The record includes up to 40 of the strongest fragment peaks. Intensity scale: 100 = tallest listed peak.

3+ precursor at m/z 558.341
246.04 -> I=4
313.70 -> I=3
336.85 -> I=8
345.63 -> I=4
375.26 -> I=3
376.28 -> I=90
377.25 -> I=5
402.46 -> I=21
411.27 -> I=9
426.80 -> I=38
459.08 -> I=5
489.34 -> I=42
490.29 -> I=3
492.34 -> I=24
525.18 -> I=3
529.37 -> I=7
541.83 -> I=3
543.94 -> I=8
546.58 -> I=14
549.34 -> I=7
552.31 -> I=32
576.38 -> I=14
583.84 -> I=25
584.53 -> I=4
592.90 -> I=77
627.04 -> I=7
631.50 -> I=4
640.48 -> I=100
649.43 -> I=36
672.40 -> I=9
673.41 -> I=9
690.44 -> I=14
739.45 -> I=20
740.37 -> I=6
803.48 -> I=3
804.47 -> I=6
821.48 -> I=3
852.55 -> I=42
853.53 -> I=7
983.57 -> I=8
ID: (tmt)-AEVPLIMNSIK(tmt)
How sure: very high
Close rivals: n/a
Mods: a TMT 6/10/11-plex tag on the N-terminus and a TMT 6/10/11-plex tag on K11 | Explained intensity: 91% | Bonds covered: 7 of 10 | Protein: Protein N-terminal asparagine amidohydrolase (NTAN1, Q96AB6) | Neutral mass: 1672.001 Da | Residues the ladder does not order: A1-V3, P4-L5
Labelled peaks:
376.28: y1
489.34: y2
576.38: y3
690.44: y4
345.63: y4²⁺
821.48: y5
411.27: y5²⁺
529.37: b3
739.45: b5
852.55: b6
426.80: b6²⁺
983.57: b7
492.34: b7²⁺
549.34: b8²⁺
592.90: b9²⁺
649.43: b10²⁺
672.40: y4-H2O
673.41: y4-NH3
803.48: y5-H2O
804.47: y5-NH3
402.46: y5-H2O²⁺
583.84: b9-H2O²⁺
640.48: b10-H2O²⁺
552.31: precursor-H2O³⁺
377.25: y1 13C
490.29: y2 13C
740.37: b5 13C
853.53: b6 13C

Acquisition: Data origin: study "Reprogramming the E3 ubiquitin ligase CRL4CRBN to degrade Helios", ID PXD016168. Sample organism: Homo sapiens. Sample conditions: run type: fraction series; strain: Jurkat; material: cells; health: T-cell acute lymphoblastic leukemia cell line; time: 4 hours; tmt channels: vehicle (DMSO) x3, ALV1 1 µM, ALV2 1 µM; fraction: 1. The proteins had been digested by trypsin. Acquisition details: instrument Orbitrap Fusion Lumos, fragmentation CID. Fragment masses are of low resolution, good to about 0.5 m/z.